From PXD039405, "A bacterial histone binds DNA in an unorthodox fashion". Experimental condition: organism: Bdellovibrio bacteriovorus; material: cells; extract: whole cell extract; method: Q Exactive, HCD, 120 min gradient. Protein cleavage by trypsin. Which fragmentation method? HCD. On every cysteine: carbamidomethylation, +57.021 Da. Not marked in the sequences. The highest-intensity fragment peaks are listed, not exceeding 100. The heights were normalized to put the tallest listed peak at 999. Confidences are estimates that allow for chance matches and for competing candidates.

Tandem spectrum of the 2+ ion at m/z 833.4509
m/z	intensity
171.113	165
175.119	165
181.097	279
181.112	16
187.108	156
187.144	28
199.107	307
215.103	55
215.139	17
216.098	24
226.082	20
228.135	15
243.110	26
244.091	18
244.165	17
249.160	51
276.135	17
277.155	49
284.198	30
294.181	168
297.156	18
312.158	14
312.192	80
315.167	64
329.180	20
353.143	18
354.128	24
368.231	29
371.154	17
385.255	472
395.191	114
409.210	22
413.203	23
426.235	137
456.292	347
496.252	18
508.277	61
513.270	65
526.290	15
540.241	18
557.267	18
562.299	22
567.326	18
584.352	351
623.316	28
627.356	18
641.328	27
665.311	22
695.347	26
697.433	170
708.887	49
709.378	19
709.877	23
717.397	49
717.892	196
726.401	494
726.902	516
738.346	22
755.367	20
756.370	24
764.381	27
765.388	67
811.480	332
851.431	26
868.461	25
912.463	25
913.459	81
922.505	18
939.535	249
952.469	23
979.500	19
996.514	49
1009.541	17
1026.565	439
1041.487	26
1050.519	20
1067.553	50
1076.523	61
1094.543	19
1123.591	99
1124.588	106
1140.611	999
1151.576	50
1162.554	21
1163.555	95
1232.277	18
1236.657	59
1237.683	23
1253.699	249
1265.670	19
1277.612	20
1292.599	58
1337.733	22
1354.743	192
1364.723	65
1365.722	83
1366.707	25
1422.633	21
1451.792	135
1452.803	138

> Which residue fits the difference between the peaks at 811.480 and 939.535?
Difference 128.055, in line with glutamine (Q) (residue mass 128.059).

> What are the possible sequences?
1. DVPTINSQNIQAPLR, probability 99%

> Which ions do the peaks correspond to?
171.11 is int PT-CO, 175.12 is y_1, 181.10 is int PT-H2O, 187.11 is a_2, 187.14 is int TI-CO, 199.11 is int PT, 215.10 is b_2, 215.14 is int TI, 216.10 is int SQ, 228.14 is int IN, 294.18 is int PTI-H2O, 297.16 is int QAP, 312.16 is b_3, 312.19 is int PTI, 315.17 is int INS, 329.18 is int TIN, 368.23 is y_3-NH3, 385.26 is y_3, 395.19 is b_4-H2O, 413.20 is b_4, 426.24 is int PTIN, 456.29 is y_4, 508.28 is b_5-H2O, 513.27 is int PTINS, 526.29 is b_5, 562.30 is y_10-NH3++, 567.33 is y_5-NH3, 584.35 is y_5, 627.36 is y_11++, 641.33 is int PTINSQ, 697.43 is y_6, 717.40 is y_13-H2O++, 717.89 is y_13-NH3++, 726.40 is y_13++, 726.90 is y_13++ M+1, 811.48 is y_7, 922.51 is y_8-NH3, 939.54 is y_8, 1009.54 is y_9-NH3, 1026.57 is y_9, 1123.59 is y_10-NH3, 1124.59 is y_10-NH3 M+1, 1140.61 is y_10, 1236.66 is y_11-NH3, 1253.70 is y_11, 1337.73 is y_12-NH3, 1354.74 is y_12, 1451.79 is y_13, 1452.80 is y_13 M+1
Probably co-isolated: AGNEESYFAYQLDR, 2+, precursor 831.87. Ions: 243.11 is b_3, 765.39 is y_6, 912.46 is y_7, 1162.55 is y_9